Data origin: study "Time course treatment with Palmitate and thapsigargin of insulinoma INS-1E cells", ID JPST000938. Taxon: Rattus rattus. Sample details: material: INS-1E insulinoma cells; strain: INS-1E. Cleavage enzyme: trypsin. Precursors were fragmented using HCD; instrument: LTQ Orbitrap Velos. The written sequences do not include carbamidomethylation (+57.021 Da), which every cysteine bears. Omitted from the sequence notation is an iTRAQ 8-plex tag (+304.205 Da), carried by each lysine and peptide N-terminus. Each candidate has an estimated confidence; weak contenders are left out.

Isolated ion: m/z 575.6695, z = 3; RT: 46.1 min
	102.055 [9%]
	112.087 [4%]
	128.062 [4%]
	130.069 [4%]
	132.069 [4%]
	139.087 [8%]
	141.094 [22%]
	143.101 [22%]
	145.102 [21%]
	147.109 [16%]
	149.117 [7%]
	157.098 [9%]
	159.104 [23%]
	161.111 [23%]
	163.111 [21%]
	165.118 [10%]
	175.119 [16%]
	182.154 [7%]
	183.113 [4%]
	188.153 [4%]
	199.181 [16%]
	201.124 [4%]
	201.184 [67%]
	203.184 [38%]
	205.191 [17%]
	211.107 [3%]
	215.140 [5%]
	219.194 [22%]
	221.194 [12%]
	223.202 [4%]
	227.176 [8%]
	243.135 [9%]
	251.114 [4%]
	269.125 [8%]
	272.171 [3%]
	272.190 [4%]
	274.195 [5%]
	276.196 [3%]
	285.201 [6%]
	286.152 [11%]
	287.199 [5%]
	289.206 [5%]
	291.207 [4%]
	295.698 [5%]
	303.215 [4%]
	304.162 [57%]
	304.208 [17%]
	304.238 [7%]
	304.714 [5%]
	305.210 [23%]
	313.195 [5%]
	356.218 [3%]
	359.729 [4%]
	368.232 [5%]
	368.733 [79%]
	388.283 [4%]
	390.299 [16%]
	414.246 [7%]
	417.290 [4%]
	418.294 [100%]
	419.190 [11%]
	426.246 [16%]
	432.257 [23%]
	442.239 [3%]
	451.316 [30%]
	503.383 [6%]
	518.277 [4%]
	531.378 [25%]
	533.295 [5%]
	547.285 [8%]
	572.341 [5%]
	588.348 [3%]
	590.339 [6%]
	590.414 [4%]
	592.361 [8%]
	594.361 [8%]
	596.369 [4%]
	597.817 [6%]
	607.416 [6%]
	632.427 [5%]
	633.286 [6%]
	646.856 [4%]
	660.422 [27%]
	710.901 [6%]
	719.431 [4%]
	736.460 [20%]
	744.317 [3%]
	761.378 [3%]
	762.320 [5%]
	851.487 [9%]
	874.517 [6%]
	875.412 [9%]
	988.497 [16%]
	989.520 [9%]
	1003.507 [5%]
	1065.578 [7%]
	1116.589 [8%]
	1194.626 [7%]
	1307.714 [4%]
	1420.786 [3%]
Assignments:
mz,ion
451.316,y1 +K
607.416,y2 +R
304.208,y2²⁺
736.460,y3 +E
368.733,y3²⁺
851.487,y4 +D
426.246,y4²⁺
1065.578,y6 +VD
533.295,y6²⁺
1194.626,y7 +E
597.817,y7²⁺
1307.714,y8 +I
418.294,b1 +L
531.378,b2 +I
660.422,b3 +E
874.517,b5 +VD
295.698,y2-NH3²⁺
719.431,y3-NH3
359.729,y3-H2O²⁺
390.299,a1
503.383,a2
632.427,a3
102.055,E immonium
112.087,R-NH3 immonium
305.210,tag ion
304.714,y2²⁺ 13C
Sequences that fit:
1. LIEVDDERK | 99%
Mods: only the fixed ones | Molecular formula: C61[13C]14H129N19[15N]2O24 | Bonds covered: 7 of 8 | Observed mass: 1723.987 Da | Order not shown by the fragments: V4-D5